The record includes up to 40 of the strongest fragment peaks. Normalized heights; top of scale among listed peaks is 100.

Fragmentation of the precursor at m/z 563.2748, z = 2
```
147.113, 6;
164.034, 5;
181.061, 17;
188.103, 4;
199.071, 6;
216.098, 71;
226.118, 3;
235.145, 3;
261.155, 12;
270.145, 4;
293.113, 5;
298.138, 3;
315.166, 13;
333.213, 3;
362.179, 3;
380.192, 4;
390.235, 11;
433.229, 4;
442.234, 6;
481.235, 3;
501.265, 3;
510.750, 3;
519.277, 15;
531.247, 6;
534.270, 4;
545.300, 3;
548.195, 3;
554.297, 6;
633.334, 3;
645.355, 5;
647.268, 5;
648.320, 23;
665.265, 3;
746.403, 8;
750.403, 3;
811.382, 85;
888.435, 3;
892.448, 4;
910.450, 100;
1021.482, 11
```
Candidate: SQVYEEGSVK (99%)
Modifications: none; Molecular formula: C48H76N12O19; Theoretical neutral mass: 1124.5350 Da; Error: +0.1 ppm; Share of listed intensity explained: 76%; Bond coverage: 7 of 9; Measured neutral mass: 1124.535 Da; Order not fixed by the main ion series: S1-Q2, S8-V9
Annotated peaks: 147.11 (y(1)), 188.10 (a(2)), 199.07 (b(2)-NH3), 216.10 (b(2)), 293.11 (internal YE), 298.14 (b(3)-NH3), 315.17 (b(3)), 333.21 (y(3)), 390.24 (y(4)), 501.27 (y(5)-H2O), 510.75 (y(9)-H2O(2+)), 519.28 (y(5)), 648.32 (y(6)), 811.38 (y(7)), 892.45 (y(8)-H2O), 910.45 (y(8)), 1021.48 (y(9)-NH3)

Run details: Taxonomy: Arabidopsis thaliana. Sample details: material: cell suspension culture; extract: GSrhino affinity purification, on-bead digest. Proteins were cut into peptides with trypsin. Instrument used: Q Exactive.